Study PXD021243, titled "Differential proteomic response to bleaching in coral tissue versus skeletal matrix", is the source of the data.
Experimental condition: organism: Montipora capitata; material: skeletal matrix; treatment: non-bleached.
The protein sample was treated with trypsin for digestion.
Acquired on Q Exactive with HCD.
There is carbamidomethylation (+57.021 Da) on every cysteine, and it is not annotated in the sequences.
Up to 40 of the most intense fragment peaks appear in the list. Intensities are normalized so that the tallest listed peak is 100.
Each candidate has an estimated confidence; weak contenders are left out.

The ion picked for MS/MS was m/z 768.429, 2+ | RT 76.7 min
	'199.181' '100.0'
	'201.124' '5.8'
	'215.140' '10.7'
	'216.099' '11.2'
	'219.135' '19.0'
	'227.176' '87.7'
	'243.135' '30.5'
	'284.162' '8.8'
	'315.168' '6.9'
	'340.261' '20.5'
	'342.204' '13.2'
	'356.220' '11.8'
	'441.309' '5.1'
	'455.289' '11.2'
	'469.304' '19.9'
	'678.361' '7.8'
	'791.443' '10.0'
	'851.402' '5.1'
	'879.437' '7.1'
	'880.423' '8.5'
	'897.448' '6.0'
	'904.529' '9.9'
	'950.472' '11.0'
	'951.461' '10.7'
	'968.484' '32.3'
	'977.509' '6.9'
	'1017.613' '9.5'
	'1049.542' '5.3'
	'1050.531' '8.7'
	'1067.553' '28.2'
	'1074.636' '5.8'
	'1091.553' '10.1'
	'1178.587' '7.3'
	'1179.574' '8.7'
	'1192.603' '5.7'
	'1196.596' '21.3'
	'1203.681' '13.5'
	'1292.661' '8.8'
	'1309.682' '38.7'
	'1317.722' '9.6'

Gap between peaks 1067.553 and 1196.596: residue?
The observed gap, 129.043, agrees with the residue mass of glutamate (E), 129.043.

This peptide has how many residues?
Residue count: 14.

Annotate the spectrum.
m/z 199.181: a2
m/z 227.176: b2
m/z 1309.682: y12
m/z 968.484: y9
m/z 243.135: internal LE
m/z 1067.553: y10
m/z 1196.596: y11
m/z 340.261: b3
m/z 469.304: b4
m/z 219.135: y2
m/z 1203.681: b11
m/z 342.204: internal LEV
m/z 356.220: internal ILE
m/z 455.289: internal ILEV
m/z 216.099: internal NT
m/z 950.472: y9-18
m/z 215.140: internal LE-28
m/z 951.461: y9-17
m/z 904.529: b8
m/z 1317.722: b12
m/z 1017.613: b9
m/z 1292.661: y12-17
m/z 1050.531: y10-17
m/z 1179.574: y11-17
m/z 880.423: y8-17
m/z 1178.587: y11-18
m/z 879.437: y8-18
m/z 315.168: y3-18
m/z 897.448: y8
m/z 1074.636: b10
m/z 201.124: y2-18
m/z 1049.542: y10-18
m/z 441.309: a4

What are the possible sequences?
LILEVAQHLGENTV, 99%

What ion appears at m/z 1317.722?
The peak at m/z 1317.722 comes from b12, that is, the first 12 residues (LILEVAQHLGEN), charge 1+.

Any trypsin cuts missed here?
No missed cleavages.